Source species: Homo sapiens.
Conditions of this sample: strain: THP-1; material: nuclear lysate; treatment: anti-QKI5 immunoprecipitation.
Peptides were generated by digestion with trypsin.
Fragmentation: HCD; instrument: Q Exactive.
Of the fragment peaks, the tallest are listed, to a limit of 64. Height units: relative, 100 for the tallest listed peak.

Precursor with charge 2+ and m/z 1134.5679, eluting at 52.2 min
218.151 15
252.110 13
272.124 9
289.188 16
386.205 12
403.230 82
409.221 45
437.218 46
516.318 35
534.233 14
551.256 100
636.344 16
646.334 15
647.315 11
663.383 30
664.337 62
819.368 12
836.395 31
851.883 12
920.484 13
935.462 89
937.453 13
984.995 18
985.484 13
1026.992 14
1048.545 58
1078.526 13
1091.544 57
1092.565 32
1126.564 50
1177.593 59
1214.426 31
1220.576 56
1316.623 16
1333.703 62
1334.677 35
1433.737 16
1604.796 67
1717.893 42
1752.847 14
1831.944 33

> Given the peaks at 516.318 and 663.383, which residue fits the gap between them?
They sit 147.065 apart, and that matches phenylalanine (F) (residue mass 147.068).

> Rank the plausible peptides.
LGEHNID[Carbamidomethyl]VLEGNEQFINAAK
Conf.: probable
Could also be: nothing close

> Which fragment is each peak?
y2 (218.151), int(HN) (252.110), int(D[Carbamidomethyl]V) (272.124), y3 (289.188), y4-NH3 (386.205), y4 (403.230), a4 (409.221), b4 (437.218), y5 (516.318), b5-NH3 (534.233), b5 (551.256), a6 (636.344), b6-H2O (646.334), b6-NH3 (647.315), y6 (663.383), b6 (664.337), b7-NH3 (819.368), b7 (836.395), y8 (920.484), b8 (935.462), y17++ (984.995), b9 (1048.545), y10 (1091.544), b10 (1177.593), y11 (1220.576), y12-NH3 (1316.623), y14 (1604.796), y15 (1717.893), b15 (1752.847), y16 (1831.944)

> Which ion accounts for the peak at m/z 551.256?
The ion b5 gives the peak at m/z 551.256; it corresponds to the first 5 residues (LGEHN), charge 1+.

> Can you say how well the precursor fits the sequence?
The m/z should be 1134.5664 in theory, so the error is +1.3 ppm.

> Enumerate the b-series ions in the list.
b4, b5, b6, b7, b8, b9, b10 and b15.

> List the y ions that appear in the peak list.
y2, y3, y4, y5, y6, y8, y10, y11, y14, y15, y16 and y17.